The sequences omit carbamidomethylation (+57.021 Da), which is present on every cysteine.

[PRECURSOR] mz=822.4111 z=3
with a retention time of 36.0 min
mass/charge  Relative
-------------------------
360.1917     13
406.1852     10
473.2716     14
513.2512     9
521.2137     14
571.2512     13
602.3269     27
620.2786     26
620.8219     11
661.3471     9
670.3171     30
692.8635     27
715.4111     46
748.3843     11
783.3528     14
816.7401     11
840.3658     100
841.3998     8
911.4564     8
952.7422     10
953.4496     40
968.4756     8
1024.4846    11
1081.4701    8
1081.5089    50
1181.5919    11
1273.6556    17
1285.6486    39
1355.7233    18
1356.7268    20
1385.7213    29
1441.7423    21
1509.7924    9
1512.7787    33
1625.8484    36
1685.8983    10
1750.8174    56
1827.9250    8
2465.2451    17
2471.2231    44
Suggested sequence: GGKPYVIPGGGSNTVGALGYVDCAR
Conf.: 90%
Precursor mass error: -2.2 ppm
Matched intensity: 68%
Bond coverage: 11 of 24
Species: Caulobacter vibrioides
Observed mass: 2464.211 Da
Order not shown by the fragments: G1-V6, P8-T14, C23-R25
What each peak is: 360.19 (int(PYV)), 406.19 (y3+), 473.27 (int(PYVI)), 521.21 (y4+), 602.33 (b6+), 620.28 (y5+), 692.86 (b15++), 715.41 (b7+), 748.38 (b17-NH3++), 783.35 (y6+), 816.74 (precursor-NH3+++), 840.37 (y7+), 953.45 (y8+), 1024.48 (y9+), 1081.51 (y10+), 1285.65 (b14+), 1441.74 (b16+), 1512.78 (b17+), 1625.85 (b18+), 1750.82 (y18+), 1827.93 (b20-H2O+)

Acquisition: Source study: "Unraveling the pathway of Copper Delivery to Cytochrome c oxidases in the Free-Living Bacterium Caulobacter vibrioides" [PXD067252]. Origin (species): Caulobacter vibrioides NA1000. Experimental condition: strain: NA1000; material: whole cells. Proteolysis: trypsin. Instrument | timsTOF Pro.